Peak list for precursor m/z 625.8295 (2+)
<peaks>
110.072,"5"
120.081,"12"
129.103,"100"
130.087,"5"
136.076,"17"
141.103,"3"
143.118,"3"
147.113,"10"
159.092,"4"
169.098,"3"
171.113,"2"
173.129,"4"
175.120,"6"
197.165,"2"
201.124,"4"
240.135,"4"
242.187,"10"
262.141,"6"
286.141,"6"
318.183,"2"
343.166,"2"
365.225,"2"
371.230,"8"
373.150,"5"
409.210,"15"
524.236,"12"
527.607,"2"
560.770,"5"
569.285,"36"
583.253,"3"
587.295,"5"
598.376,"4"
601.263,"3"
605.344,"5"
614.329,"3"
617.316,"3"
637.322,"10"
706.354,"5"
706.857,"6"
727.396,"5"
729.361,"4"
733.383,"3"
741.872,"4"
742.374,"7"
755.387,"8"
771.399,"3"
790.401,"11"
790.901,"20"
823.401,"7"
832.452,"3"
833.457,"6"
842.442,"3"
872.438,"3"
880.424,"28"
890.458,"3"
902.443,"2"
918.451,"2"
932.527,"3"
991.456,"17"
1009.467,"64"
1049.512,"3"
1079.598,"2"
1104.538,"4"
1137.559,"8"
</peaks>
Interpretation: IKEGWLDFDK
Match confidence: secure, 99%
Mods: none
Calculated mass: 1249.6343 Da
Matched intensity: 66%
Bond coverage: 9 of 9
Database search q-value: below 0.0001
Protein: Large ribosomal subunit protein uL1 (rplA, Q727D0)
Residues: 104-113
Protein's organism: Nitratidesulfovibrio vulgaris
Precursor neutral mass: 1249.644 Da
Marked peaks: imm. F 120.081 | y1-H2O 129.103 | y1-NH3 130.087 | y1 147.113 | imm. W 159.092 | b2 242.187 | y2 262.141 | b3 371.230 | internal EGW 373.150 | y3 409.210 | y4 524.236 | y9-NH3²⁺ 560.770 | y9²⁺ 569.285 | b5 614.329 | prec-NH3²⁺ 617.316 | y5 637.322 | y6 823.401 | b7 842.442 | y7 880.424 | y8-H2O 991.456 | y8 1009.467 | b9 1104.538 | y9 1137.559
Looks chimeric with: ERGPFPAYPASTFAERDLGPYR/4 at m/z 625.07, with y1 175.120 | b5 587.295 | y5 605.344 | b7 755.387 | b8 918.451

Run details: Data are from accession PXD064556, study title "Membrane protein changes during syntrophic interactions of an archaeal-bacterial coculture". Organisms in this study: Nitratidesulfovibrio vulgaris str. Hildenborough and Methanococcus maripaludis S2. Sample details: material: whole cells; medium: CCMA medium, anaerobic, 37 °C; time: stationary phase. Proteolysis: trypsin. Mass spectrometer: Orbitrap Exploris 480. Fragmentation method: HCD.